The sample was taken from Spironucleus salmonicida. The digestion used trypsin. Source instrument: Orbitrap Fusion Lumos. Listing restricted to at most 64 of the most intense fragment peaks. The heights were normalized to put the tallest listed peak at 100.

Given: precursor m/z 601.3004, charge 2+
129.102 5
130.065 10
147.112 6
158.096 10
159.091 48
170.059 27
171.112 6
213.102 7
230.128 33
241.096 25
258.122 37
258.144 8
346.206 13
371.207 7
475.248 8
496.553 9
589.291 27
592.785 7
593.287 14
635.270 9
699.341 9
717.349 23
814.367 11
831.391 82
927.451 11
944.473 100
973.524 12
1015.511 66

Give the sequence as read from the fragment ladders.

Precursor: m/z 601.3004; charge: 2+; neutral mass: 1200.586 Da.

From a start of water plus a proton (19.018), the y ions read from the C-terminal end:
y1 147.112: +128.094 = K
y3 346.206: +199.094 = a gap (could be A + Q, in either order)
y4 475.248: +129.042 = E
y5 589.291: +114.043 = N
y6 717.349: +128.058 = Q
y7 831.391: +114.042 = N
y8 944.473: +113.082 = L/I
y9 1015.511: +71.038 = A
Delta (MH+ - last y): 186.08 = W

b series, N-terminal end first, starting from the mass of a proton (1.007):
b2 258.122: +257.115 = a gap (could be A + W, or E + Q, in either order)
b3 371.207: +113.085 = L/I

Combined: WALNQNE<199.094>K. These steps give only the mass of each gap. Mass does not tell L from I, so L stands for either.

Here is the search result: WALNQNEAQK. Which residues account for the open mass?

AQ accounts for the 199.094 gap (calc. 199.096).
Total: 1200.589 Da calculated, 1200.586 Da from the precursor.

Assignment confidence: firm, 99%
Interpreted peaks:
147.11,y1
346.21,y3
475.25,y4
589.29,y5
717.35,y6
831.39,y7
944.47,y8
1015.51,y9
258.12,b2
371.21,b3
129.10,y1-H2O
258.14,y2-NH3
699.34,y6-H2O
814.37,y7-NH3
927.45,y8-NH3
230.13,a2
592.79,p-NH3++
159.09,imm. W